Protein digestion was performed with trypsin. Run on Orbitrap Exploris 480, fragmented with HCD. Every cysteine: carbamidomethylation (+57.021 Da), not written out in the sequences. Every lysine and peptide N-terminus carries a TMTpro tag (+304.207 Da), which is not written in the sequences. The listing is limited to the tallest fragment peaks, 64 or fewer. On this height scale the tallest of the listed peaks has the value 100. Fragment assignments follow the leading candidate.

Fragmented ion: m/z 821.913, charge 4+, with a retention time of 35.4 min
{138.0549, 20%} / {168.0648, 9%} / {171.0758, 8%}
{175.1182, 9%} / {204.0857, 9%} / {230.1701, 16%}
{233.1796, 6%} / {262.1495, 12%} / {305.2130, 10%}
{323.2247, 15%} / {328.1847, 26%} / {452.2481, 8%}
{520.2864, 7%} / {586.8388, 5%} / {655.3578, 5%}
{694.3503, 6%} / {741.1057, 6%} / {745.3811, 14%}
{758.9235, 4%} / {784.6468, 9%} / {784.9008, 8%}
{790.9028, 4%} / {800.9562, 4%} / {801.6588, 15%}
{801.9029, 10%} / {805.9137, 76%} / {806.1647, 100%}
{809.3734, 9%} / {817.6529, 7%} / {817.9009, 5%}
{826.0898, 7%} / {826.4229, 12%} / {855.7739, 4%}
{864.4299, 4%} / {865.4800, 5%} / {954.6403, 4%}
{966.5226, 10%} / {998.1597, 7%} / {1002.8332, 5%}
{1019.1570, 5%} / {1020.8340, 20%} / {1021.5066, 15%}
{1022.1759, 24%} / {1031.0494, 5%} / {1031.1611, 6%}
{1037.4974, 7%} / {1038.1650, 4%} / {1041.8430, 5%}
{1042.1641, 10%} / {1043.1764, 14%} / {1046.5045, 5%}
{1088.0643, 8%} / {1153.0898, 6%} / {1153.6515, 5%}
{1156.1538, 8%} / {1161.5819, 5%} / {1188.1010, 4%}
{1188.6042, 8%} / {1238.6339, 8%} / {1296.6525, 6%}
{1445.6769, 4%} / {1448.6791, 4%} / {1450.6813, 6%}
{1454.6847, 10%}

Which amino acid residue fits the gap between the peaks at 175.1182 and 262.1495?
For a gap of 87.0313, the match is serine (S), with residue mass 87.0320.

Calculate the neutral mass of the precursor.
3283.623 Da [(m/z − 1.00728) × 4].

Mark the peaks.
  175.1182 y1
  262.1495 y2
  520.2864 y6++
  800.9562 y8++
  865.4800 y9++
  966.5226 y11++
  1031.0494 y12++
  1088.0643 y13++
  1188.1010 y15++
  1238.6339 y16++
  826.0898 y16+++
  864.4299 y17+++
  452.2481 b1
  694.3503 b3
  809.3734 b4
  1037.4974 b19+++
  745.3811 b4-CH4SO
  1046.5045 b7-CH4SO
  805.9137 precursor-CH4SO++++
  817.6529 precursor-NH3++++
  305.2130 tag ion
  806.1647 precursor-CH4SO++++ M+1
  817.9009 precursor-NH3++++ M+1
  826.4229 y16+++ M+1
  1188.6042 y15++ M+1

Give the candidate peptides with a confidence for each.
M[Oxidation]QNDTAENETTEKEEKSESR
Confidence: near certain
Could also be: none close